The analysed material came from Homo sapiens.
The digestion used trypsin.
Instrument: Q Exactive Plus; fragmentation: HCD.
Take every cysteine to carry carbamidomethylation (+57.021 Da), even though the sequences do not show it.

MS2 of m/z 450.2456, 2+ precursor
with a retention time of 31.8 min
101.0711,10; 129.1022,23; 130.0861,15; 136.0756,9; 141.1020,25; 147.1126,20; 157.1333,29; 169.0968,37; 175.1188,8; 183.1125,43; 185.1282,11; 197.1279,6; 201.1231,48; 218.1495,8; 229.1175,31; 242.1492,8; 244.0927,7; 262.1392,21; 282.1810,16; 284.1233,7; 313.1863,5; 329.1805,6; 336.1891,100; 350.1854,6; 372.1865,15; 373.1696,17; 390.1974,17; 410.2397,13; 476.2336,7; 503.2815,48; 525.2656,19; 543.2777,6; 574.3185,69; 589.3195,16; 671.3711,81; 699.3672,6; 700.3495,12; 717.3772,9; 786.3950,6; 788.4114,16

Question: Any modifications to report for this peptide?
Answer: Negative.

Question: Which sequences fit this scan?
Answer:
- LDPALQDK - very strong, 99%

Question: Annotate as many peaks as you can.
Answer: 101.07 [Q immonium]; 129.10 [y1-18]; 130.09 [y1-17]; 141.10 [internal PA-28]; 147.11 [y1]; 157.13 [internal AL-28]; 169.10 [internal PA]; 185.13 [internal AL]; 201.12 [a2]; 229.12 [b2]; 242.15 [internal LQ]; 244.09 [internal QD]; 262.14 [y2]; 282.18 [internal PAL]; 284.12 [internal DPA]; 313.19 [internal ALQ]; 336.19 [y6^2]; 372.19 [y3-18]; 373.17 [y3-17]; 390.20 [y3]; 410.24 [internal PALQ]; 503.28 [y4]; 525.27 [internal PALQD]; 574.32 [y5]; 671.37 [y6]; 786.40 [y7]

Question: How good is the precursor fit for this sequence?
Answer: Calculation gives m/z 450.2453, hence an error of +0.7 ppm.

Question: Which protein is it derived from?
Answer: Golgi apparatus protein 1 (GLG1, Q92896), residues 631 to 638.

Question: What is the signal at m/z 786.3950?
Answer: The signal at m/z 786.3950 corresponds to y7, namely the last 7 residues (DPALQDK), charge 1+.

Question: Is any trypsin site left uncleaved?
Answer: Missed cleavages: none.